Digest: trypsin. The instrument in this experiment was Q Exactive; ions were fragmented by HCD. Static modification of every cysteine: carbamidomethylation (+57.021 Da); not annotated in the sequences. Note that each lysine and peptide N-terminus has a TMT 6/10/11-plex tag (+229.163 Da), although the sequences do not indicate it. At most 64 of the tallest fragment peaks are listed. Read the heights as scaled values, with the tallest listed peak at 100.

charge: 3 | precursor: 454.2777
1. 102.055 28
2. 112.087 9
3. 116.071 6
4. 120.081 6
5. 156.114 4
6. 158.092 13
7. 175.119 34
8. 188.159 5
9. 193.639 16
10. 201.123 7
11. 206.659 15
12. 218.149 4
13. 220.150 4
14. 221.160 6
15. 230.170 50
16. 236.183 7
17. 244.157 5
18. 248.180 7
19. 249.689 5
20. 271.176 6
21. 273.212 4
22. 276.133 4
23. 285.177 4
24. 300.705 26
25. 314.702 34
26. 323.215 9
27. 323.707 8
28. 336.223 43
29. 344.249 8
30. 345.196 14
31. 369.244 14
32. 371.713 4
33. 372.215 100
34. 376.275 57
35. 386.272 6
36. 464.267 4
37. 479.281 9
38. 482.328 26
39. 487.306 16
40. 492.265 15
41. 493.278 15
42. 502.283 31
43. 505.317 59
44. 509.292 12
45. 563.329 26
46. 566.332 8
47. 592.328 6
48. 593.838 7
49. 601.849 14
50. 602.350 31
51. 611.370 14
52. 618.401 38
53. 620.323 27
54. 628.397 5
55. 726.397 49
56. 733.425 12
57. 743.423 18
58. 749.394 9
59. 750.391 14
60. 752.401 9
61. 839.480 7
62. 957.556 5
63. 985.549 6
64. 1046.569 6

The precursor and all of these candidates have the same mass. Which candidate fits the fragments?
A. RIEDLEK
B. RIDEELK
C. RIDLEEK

The answer is A. Number of matched b and y ions: 12 for A, 8 for B and 6 for C.

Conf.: almost certain, 99%
Explained peaks: 376.275 = y1; 505.317 = y2; 618.401 = y3; 733.425 = y4; 386.272 = b1; 193.639 = b1 2+; 628.397 = b3; 314.702 = b3 2+; 743.423 = b4; 372.215 = b4 2+; 985.549 = b6; 493.278 = b6 2+; 487.306 = y2-H2O; 244.157 = y2-H2O 2+; 482.328 = b2-NH3; 611.370 = b3-NH3; 726.397 = b4-NH3; 839.480 = b5-NH3; 957.556 = a6; 102.055 = imm E; 112.087 = imm R-NH3; 230.170 = intact tag